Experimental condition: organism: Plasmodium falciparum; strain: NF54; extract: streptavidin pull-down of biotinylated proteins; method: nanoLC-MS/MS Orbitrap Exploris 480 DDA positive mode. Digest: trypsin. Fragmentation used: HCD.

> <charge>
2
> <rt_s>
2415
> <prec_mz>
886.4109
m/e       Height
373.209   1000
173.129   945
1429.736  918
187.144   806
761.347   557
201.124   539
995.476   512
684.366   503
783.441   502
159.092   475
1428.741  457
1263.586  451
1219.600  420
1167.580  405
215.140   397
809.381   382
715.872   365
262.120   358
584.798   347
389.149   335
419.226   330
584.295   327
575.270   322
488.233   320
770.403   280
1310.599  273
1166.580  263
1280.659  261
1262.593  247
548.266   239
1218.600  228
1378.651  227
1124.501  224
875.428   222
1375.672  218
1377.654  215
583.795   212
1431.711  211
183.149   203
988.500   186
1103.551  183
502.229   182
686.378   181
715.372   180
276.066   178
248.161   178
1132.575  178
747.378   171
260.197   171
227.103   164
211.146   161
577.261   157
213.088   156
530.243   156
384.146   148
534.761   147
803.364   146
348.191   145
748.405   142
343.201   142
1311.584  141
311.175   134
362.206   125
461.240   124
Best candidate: SIFNWEWNFEGNTK
Match confidence: very strong, 99%
Mods: none
Bond coverage: 10 of 13
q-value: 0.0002
Measured neutral mass: 1770.807 Da
Termini: one end was not made by the enzyme
Peak annotations: immonium W = 159.09; a2 = 173.13; b2 = 201.12; y2 = 248.16; b3 = 348.19; y3 = 362.21; y4 = 419.23; y5 = 548.27; y7 = 809.38; y8 = 995.48; y9 = 1124.50; y10 = 1310.60